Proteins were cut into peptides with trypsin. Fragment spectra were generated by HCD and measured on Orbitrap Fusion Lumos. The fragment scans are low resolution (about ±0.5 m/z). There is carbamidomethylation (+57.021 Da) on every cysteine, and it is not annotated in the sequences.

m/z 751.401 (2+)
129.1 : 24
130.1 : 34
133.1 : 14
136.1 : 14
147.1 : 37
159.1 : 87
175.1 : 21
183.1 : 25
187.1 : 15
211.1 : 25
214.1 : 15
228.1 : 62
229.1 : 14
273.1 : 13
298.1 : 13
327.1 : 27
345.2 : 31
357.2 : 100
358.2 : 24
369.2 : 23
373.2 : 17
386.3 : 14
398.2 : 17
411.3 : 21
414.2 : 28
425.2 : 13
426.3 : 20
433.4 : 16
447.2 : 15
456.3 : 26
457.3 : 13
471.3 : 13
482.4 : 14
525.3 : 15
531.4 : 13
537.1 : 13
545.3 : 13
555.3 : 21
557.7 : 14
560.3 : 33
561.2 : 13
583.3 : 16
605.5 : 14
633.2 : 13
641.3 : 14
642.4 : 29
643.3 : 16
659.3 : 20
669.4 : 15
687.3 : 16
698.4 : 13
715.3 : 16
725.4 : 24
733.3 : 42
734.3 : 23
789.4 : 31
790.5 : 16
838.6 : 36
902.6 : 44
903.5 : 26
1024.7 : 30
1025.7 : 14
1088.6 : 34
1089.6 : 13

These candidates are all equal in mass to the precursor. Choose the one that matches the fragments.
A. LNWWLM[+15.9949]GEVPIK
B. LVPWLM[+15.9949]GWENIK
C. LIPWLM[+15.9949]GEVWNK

Choice A (LNWWLM[+15.9949]GEVPIK).

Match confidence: 99%
Fragment matches:
- y1, 147.1
- y3, 357.2
- y4, 456.3
- y6, 642.4
- y7, 789.4
- y8, 902.6
- y9, 1088.6
- b2, 228.1
- b3, 414.2
- y1-H2O, 129.1
- y1-NH3, 130.1
- b2-NH3, 211.1
- b4-NH3, 583.3
- a3, 386.3
- imm(W), 159.1
- y3 13C, 358.2
- y6 13C, 643.3
- y7 13C, 790.5
- y8 13C, 903.5
- y9 13C, 1089.6